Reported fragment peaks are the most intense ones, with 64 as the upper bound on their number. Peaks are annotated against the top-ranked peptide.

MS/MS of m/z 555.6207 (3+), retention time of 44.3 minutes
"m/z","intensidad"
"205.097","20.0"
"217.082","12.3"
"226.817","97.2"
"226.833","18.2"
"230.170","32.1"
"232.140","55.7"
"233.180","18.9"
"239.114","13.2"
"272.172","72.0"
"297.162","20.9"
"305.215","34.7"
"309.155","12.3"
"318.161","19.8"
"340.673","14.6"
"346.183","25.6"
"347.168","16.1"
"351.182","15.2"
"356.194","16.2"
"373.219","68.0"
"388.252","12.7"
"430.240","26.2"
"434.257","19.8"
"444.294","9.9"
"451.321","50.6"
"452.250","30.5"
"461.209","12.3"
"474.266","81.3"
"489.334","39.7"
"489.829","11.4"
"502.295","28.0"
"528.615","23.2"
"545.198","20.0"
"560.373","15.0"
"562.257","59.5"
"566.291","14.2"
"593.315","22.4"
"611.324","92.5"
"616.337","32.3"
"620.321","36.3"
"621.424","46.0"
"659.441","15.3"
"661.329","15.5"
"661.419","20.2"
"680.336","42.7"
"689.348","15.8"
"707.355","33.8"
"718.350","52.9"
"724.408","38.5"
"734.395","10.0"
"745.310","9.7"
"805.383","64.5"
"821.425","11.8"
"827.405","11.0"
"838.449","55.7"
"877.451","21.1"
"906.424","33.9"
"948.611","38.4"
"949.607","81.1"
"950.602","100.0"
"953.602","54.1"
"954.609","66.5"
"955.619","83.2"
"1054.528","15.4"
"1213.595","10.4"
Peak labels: y3 +PTR 373.219 | y4 +T 474.266 | y5 +H 611.324 | y6 +L 724.408 | y7 +N 838.449 | y10 +NNF 1213.595 | b1 +(+304.21)-M(+15.99) 452.250 | b2 +N 566.291 | b3 +N 680.336 | b4 +F 827.405 | b6 +NL 1054.528 | y3-17 356.194 | y5-18 593.315 | y5-18^2 297.162 | y7-17 821.425 | b2-64 502.295 | b3-64 616.337 | b5-64 877.451 | cleaved tag 305.215
Peptide candidates:
1) (+304.21)-M(+15.99)NNFNLHTPTR	99%
Elemental formula: C65[13C]7H114N20[15N]2O21S
Theoretical neutral mass: 1663.8425 Da
Mass error: -1.3 ppm
Intensity explained: 30%
Cleavages seen: 8 of 10
Neutral mass: 1663.840 Da
Residues whose order the peaks leave open: P9-R11

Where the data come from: Proteins were subjected to digestion with trypsin. MS/MS acquired on Orbitrap Fusion Lumos.